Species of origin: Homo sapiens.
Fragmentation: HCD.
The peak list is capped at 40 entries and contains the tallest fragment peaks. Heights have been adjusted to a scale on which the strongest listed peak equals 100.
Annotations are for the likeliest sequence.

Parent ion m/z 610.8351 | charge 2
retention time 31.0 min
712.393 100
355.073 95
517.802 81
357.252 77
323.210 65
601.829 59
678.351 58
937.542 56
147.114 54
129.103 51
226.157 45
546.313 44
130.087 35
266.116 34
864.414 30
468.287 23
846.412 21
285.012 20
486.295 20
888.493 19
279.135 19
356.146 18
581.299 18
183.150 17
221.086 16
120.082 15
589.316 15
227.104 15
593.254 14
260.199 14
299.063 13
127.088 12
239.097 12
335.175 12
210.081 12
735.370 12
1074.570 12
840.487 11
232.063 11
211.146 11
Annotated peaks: 147.114 -> y1 +K, 260.199 -> y2 +L, 357.252 -> y3 +P, 486.295 -> y4 +E, 712.393 -> y6 +PE, 840.487 -> y7 +K, 937.542 -> y8 +P, 517.802 -> y9^2+ +P, 546.313 -> y10^2+ +G, 735.370 -> b7, 864.414 -> b8 +E, 129.103 -> y1-18, 130.087 -> y1-17, 468.287 -> y4-18, 266.116 -> b3-18, 846.412 -> b8-18, 601.829 -> parent-18^2+, 183.150 -> int. PL-28, 211.146 -> int. PL, 226.157 -> int. PK, 227.104 -> int. PE, 323.210 -> int. PPK, 356.146 -> int. PEE, 581.299 -> int. PKPEE, 678.351 -> int. PPKPEE
Interpretation: EGPPKPEEPLK
Probability: 0.99
Calculated mass: 1219.6449 Da
Explained intensity: 76%
Cleavages seen: 9 of 10
From protein: Neutral cholesterol ester hydrolase 1 (NCEH1, Q6PIU2)
Location: 96-106
Taxon: Homo sapiens
Neutral mass: 1219.656 Da